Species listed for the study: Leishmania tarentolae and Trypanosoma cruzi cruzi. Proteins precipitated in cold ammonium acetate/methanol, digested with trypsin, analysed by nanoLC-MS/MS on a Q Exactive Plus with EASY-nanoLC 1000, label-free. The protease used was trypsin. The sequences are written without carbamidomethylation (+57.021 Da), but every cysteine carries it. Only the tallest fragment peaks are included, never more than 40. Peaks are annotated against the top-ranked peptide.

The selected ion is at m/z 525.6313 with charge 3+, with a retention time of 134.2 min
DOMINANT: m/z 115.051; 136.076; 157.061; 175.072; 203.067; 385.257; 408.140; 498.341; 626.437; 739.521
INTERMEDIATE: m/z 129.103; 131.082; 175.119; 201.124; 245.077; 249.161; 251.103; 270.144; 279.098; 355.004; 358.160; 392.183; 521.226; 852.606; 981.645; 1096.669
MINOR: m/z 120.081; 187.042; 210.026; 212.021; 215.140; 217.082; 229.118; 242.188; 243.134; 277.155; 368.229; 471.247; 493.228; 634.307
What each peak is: y1 (175.119), y3 (385.257), y4 (498.341), y5 (626.437), y6 (739.521), y7 (852.606), y8 (981.645), y9 (1096.669), b2 (203.067), y3-NH3 (368.229), a2 (175.072), int DI-CO (201.124), int EL-CO (215.140), int DE-CO (217.082), int DI (229.118), int LK (242.188), int EL (243.134), int DE (245.077), int IY-CO (249.161), int YD-CO (251.103), int IY (277.155), int YD (279.098), int DEL (358.160), int DIY (392.183), int YDE (408.140), int DELL (471.247), int IYDE (521.226), immonium Y (136.076)
Match: SDIYDELLKLPLR
Confidence: confident
Not ruled out: none close
Modified residues: none
Chemical formula: C72H119N17O22
Monoisotopic mass: 1573.8716 Da
Matched intensity: 75%
Bonds covered: 9 of 12
Neutral mass: 1573.872 Da
Stretches of unproven order: S1-D2, I3-Y4, P11-L12